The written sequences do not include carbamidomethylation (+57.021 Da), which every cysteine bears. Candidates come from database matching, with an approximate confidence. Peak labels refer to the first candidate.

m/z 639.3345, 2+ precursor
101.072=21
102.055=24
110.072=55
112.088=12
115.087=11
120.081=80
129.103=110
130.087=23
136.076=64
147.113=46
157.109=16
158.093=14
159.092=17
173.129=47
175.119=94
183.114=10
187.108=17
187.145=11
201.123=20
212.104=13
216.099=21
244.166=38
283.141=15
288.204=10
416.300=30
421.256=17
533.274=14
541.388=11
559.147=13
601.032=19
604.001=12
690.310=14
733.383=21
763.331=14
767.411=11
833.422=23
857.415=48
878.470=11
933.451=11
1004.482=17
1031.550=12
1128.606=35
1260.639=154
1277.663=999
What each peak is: y1 (175.119); y3 (421.256); y8 (878.470); b8 (857.415); b9 (1004.482); y1-H2O (157.109); y1-NH3 (158.093); y4-NH3 (533.274); parent (1277.663); imm E (102.055); imm R-NH3 (112.088); imm F (120.081)
Best candidate: RNEGSIAEFVR - probable, 90%
Modified residues: none
Elemental formula: C54H88N18O18
Calculated monoisotopic mass: 1276.6524 Da
Precursor error: +1.6 ppm
Explained intensity: 59%
Bond coverage: 4 of 10
Species: Trypanosoma brucei
Neutral mass: 1276.654 Da
Residues whose order the peaks leave open: R1-E3, G4-E8

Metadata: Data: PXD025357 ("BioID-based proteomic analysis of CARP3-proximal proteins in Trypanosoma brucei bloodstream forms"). Species sampled: Trypanosoma brucei. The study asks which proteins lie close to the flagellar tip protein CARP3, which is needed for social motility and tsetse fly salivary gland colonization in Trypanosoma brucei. Recorded for this sample: material: cells; time: bloodstream form. Cleaved with trypsin. Which instrument? Q Exactive. Fragments with a clear isotope pattern were recalculated as singly charged ions.